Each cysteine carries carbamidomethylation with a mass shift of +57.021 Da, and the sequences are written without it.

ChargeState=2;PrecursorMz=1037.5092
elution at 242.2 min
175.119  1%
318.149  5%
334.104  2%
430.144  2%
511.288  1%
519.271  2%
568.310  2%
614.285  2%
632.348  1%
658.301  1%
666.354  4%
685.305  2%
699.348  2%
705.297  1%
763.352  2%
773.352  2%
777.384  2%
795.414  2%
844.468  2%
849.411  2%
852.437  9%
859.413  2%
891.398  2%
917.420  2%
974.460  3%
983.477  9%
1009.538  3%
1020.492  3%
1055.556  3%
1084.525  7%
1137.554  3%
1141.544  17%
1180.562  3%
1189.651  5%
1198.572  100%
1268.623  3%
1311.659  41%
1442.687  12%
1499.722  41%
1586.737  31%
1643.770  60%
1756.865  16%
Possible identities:
  VAM[+15.9949]IGSGMIGGTMGYLCALR (99%)
Mods: oxidation on M3
Formula: C87H148N24O26S4
Theoretical neutral mass: 2072.9879 Da
Bonds covered: 15 of 19
Organism: Toxoplasma gondii
Peak annotations:
1198.572 → y11
1643.770 → y16
1499.722 → y14
1311.659 → y12
1586.737 → y15
1141.544 → y10
1756.865 → y17
1442.687 → y13
852.437 → y7
983.477 → y8
1084.525 → y9
318.149 → b3
1180.562 → y11-H2O
699.348 → b8-CH4SO
519.271 → y4
763.352 → b8
795.414 → y6
614.285 → b7-H2O
568.310 → b7-CH4SO
632.348 → y5
511.288 → b6-CH4SO
175.119 → y1

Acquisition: Organisms in this study: Homo sapiens and Toxoplasma gondii RH. The sample: strain: RH AP2XII-1 mAID / AP2XI-2 mAID; material: infected human foreskin fibroblast cells; genotype: AP2XII-1 and AP2XI-2 conditional double knockdown (auxin-inducible degron); treatment: indole-3-acetic acid (AP2 depletion); time: 48 h; medium: DMEM with 10% fetal bovine serum. The protein sample was treated with trypsin for digestion. What were the spectra measured on? Q Exactive HF.